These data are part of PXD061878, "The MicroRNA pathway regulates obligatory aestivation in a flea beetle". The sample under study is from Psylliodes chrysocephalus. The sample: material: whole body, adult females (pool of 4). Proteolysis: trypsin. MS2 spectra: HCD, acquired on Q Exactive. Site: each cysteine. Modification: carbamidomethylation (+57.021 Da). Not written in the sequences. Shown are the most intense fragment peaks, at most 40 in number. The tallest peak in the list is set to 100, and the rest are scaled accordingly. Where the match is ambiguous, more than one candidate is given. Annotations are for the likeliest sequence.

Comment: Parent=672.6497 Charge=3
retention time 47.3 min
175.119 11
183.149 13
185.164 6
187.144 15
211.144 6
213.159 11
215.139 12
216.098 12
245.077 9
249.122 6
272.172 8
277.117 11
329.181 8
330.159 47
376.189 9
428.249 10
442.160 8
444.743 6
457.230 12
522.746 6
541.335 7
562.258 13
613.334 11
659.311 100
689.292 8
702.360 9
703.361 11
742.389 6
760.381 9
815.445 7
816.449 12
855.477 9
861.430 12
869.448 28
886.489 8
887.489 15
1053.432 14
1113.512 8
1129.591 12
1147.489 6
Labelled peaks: 175.119 is y1+ +R; 562.258 is y5+; 659.311 is y6+ +P; 330.159 is y6++; 869.448 is y8+ +PL; 1113.512 is y10+ +DE; 689.292 is b7+; 1147.489 is b11+; 183.149 is int(PL-CO); 187.144 is int(IT-CO); 211.144 is int(PL); 215.139 is int(IT); 216.098 is int(SGA); 245.077 is int(DE); 329.181 is int(NIT)
Likeliest peptide: MDSGANITIDEPLPGSNER - 90%
Elemental formula: C82H134N24O33S | Monoisotopic mass: 2014.9266 Da | Precursor error: +0.3 ppm | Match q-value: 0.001 | Protein's organism: Psylliodes chrysocephalus